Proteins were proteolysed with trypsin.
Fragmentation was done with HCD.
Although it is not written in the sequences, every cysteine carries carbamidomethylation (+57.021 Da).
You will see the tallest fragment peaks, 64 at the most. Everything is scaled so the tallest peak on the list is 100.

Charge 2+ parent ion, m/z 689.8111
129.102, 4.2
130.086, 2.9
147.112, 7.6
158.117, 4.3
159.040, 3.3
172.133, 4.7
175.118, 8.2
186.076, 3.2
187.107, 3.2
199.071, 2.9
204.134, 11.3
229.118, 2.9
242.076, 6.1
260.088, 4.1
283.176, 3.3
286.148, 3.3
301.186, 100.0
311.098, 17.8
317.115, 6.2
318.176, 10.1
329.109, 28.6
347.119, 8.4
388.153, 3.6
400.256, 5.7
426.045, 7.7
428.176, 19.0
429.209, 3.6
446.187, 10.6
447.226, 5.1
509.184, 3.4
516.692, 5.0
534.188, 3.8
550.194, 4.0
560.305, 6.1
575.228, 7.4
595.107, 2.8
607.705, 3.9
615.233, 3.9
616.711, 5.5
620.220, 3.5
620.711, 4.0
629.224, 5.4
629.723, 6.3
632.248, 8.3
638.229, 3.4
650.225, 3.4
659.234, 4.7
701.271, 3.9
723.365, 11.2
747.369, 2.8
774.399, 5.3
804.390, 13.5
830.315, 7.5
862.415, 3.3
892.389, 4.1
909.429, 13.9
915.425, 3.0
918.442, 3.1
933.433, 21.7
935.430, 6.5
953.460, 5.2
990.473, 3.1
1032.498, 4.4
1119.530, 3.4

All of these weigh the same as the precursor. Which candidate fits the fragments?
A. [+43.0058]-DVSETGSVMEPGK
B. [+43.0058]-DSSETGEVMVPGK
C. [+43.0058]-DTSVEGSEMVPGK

Answer: C, [+43.0058]-DTSVEGSEMVPGK. The matched b and y ions number 8 for A, 6 for B and 15 for C.

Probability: 0.99
Marked peaks: 301.186 = y3 | 329.109 = b3-H2O | 933.433 = y9 | 428.176 = b4-H2O | 804.390 = y8 | 204.134 = y2 | 446.187 = b4 | 347.119 = b3 | 632.248 = b6 | 147.112 = y1 | 830.315 = b8-H2O | 575.228 = b5 | 242.076 = b2-H2O | 400.256 = y4 | 1032.498 = y10 | 129.102 = y1-H2O | 260.088 = b2 | 701.271 = b7-H2O | 1119.530 = y11 | 283.176 = y3-H2O | 159.040 = b1 | 187.107 = y2-NH3 | 915.425 = y9-H2O | 130.086 = y1-NH3 | 229.118 = internal VE | 747.369 = y7